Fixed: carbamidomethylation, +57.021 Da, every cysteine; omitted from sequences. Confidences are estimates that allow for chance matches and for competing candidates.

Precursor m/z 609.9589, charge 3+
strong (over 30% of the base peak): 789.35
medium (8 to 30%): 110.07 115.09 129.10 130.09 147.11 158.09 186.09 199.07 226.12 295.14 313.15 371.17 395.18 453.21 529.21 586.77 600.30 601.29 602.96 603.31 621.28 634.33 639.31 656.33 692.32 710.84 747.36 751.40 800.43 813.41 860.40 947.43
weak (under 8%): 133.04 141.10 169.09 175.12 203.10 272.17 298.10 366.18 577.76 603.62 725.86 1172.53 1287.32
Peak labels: 147.11 y_1+ | 621.28 y_5+ | 789.35 y_7+ | 395.18 y_7++ | 860.40 y_8+ | 947.43 y_9+ | 1172.53 y_11+ | 586.77 y_11++ | 186.09 b_2+ | 371.17 b_4+ | 656.33 b_7+ | 129.10 y_1-H2O+ | 130.09 y_1-NH3+ | 577.76 y_11-H2O++ | 453.21 b_5-NH3+ | 639.31 b_7-NH3+ | 158.09 a_2+ | 226.12 internal PQ | 133.04 imm C(cam)
Ranked matches: {"NAGQVVSPQSAPACAENK": "90%"}
Mods: only the fixed ones
Calculated monoisotopic mass: 1826.8581 Da
Mass error: -1.8 ppm
Intensity explained: 58%
Backbone bonds with an ion: 8 of 17
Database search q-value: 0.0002
Protein: Sodium-driven chloride bicarbonate exchanger (Slc4a10, Q5DTL9)
Organism: Mus musculus
Observed mass: 1826.855 Da

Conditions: Species in the dataset: Homo sapiens and Mus musculus. Conditions of this sample: strain: C57BL/6; material: cerebellum; genotype: wild type; extract: whole tissue lysate (8 M urea); method: Orbitrap Exploris 480. The protease here was trypsin. Fragmentation by HCD.